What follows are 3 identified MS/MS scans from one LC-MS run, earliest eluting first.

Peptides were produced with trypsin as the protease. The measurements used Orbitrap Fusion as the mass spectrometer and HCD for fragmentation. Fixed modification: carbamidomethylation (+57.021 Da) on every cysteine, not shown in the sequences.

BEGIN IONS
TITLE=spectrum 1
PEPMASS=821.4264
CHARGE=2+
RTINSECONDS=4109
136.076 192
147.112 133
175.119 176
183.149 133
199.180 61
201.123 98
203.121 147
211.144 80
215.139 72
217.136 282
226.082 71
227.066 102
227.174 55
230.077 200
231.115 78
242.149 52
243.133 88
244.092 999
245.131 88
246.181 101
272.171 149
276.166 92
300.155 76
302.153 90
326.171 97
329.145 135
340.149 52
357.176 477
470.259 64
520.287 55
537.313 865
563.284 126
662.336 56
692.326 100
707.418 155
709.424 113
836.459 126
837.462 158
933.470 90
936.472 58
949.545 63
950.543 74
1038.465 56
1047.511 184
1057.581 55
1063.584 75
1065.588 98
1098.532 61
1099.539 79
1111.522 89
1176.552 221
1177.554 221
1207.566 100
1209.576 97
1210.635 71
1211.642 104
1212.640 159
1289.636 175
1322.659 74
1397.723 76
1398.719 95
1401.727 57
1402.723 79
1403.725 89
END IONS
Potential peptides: {"MLGEFNLEGIPPAPR picked at isotope +1": "99%"}
Calculated mass: 1639.8392 Da; Bonds covered: 9 of 14; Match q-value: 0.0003
Fragment ions:
175.119 → y1+
272.171 → y2+
537.313 → y5+
707.418 → y7+
836.459 → y8+
949.545 → y9+
1063.584 → y10+
245.131 → b2+
302.153 → b3+
520.287 → y5-NH3+
217.136 → a2+
300.155 → internal LGE
357.176 → internal NLE
837.462 → y8+ 13C
950.543 → y9+ 13C

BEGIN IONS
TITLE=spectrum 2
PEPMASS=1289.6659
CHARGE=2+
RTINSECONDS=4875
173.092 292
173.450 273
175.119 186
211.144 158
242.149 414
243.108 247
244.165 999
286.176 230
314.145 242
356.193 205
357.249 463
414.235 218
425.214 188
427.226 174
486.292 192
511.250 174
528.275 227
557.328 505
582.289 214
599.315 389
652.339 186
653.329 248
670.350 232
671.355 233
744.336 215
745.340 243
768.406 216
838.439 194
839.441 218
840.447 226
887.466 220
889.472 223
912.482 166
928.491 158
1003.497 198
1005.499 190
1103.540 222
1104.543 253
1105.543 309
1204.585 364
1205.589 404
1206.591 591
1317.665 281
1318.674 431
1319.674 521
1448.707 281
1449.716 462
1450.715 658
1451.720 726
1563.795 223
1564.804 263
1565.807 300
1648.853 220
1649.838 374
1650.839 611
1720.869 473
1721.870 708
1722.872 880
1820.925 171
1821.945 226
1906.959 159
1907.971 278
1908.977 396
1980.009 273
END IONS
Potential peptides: {"TALQNAASVASLMLTTDCAVAELPK picked at isotope +3": "99%"}
Calculated mass: 2574.3033 Da; Bonds covered: 15 of 24; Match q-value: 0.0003
Fragment ions:
244.165 → y2+
357.249 → y3+
486.292 → y4+
557.328 → y5+
887.466 → y8+
1103.540 → y10+
1204.585 → y11+
1317.665 → y12+
1448.707 → y13+
173.092 → b2+
286.176 → b3+
414.235 → b4+
528.275 → b5+
599.315 → b6+
670.350 → b7+
511.250 → b5-NH3+
582.289 → b6-NH3+
652.339 → b7-H2O+
653.329 → b7-NH3+
838.439 → b9-H2O+
242.149 → internal AVA
314.145 → internal QNA
356.193 → internal LQN
427.226 → internal ALQN
671.355 → b7+ 13C
839.441 → b9-H2O+ 13C
840.447 → b9-H2O+ 13C2
1104.543 → y10+ 13C
1105.543 → y10+ 13C2
1205.589 → y11+ 13C
1206.591 → y11+ 13C2
1318.674 → y12+ 13C
1319.674 → y12+ 13C2
1449.716 → y13+ 13C
1450.715 → y13+ 13C2
1451.720 → y13+ 13C3

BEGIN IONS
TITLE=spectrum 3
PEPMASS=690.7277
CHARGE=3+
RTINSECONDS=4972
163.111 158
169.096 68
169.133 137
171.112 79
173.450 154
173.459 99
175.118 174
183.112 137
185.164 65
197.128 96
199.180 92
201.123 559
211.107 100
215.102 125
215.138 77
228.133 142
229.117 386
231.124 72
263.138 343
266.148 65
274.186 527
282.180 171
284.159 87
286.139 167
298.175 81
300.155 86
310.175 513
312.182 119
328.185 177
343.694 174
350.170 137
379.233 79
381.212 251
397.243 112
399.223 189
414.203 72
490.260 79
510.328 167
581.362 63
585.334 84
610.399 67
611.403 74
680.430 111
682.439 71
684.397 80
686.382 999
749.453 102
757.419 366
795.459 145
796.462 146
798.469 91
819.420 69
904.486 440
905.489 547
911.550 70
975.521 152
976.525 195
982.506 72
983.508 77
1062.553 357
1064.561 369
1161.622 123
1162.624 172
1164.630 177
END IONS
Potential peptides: {"EVVAPVSLIVSAFAPVTDVR picked at isotope +1": "99%"}
Calculated mass: 2068.1568 Da; Bonds covered: 13 of 19; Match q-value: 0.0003
Fragment ions:
175.118 → y1+
274.186 → y2+
490.260 → y4+
686.382 → y6+
343.694 → y6++
757.419 → y7+
904.486 → y8+
975.521 → y9+
1062.553 → y10+
1161.622 → y11+
229.117 → b2+
328.185 → b3+
399.223 → b4+
795.459 → b8+
211.107 → b2-H2O+
310.175 → b3-H2O+
381.212 → b4-H2O+
201.123 → a2+
169.096 → internal AP
169.133 → internal PV-CO
171.112 → internal VA
197.128 → internal PV
215.102 → internal DV
266.148 → internal PVS-H2O
284.159 → internal PVS
298.175 → internal PVT
397.243 → internal PVSL
510.328 → internal PVSLI
796.462 → b8+ 13C
905.489 → y8+ 13C
976.525 → y9+ 13C
1162.624 → y11+ 13C